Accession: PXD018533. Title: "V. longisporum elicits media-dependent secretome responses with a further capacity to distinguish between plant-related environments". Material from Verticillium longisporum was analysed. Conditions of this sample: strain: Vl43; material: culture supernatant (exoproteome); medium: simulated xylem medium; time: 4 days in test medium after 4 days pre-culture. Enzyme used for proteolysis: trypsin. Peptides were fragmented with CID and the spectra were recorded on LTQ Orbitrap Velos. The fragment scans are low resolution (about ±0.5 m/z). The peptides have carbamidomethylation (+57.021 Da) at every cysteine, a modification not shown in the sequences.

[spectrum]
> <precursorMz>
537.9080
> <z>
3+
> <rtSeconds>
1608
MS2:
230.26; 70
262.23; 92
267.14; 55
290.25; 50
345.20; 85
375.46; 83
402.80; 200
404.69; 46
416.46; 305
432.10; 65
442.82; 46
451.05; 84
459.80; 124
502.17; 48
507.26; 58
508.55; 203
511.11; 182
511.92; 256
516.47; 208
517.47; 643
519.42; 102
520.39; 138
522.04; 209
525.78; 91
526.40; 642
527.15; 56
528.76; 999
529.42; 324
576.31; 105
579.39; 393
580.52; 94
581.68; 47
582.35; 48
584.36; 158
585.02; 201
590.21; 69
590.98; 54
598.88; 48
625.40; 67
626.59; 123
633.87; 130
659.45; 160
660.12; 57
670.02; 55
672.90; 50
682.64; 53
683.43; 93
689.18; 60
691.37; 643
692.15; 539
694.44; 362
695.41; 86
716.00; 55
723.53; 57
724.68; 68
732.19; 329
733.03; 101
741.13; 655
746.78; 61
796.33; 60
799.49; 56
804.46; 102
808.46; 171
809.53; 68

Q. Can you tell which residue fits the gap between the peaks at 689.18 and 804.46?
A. Difference 115.28, in line with aspartate (D) (residue mass 115.03).

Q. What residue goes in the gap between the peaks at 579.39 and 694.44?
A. The gap is 115.05, which matches aspartate (D), residue mass 115.03.

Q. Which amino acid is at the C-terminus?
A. Residue: lysine (K).

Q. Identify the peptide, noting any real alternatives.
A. {"MYHQEDNDYGLVK": "99%"}

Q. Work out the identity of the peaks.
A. 416.46 -> y4; 579.39 -> y5; 694.44 -> y6; 808.46 -> y7; 404.69 -> y7²⁺; 659.45 -> y11²⁺; 741.13 -> y12²⁺; 432.10 -> b3; 689.18 -> b5; 345.20 -> b5²⁺; 804.46 -> b6; 402.80 -> b6²⁺; 459.80 -> b7²⁺; 517.47 -> b8²⁺; 598.88 -> b9²⁺; 267.14 -> a2; 580.52 -> y5 13C; 695.41 -> y6 13C; 809.53 -> y7 13C

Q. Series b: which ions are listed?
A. b3, b5, b6, b7, b8 and b9.

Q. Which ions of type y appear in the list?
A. y4, y5, y6, y7, y11 and y12.

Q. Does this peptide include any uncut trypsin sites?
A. No, none.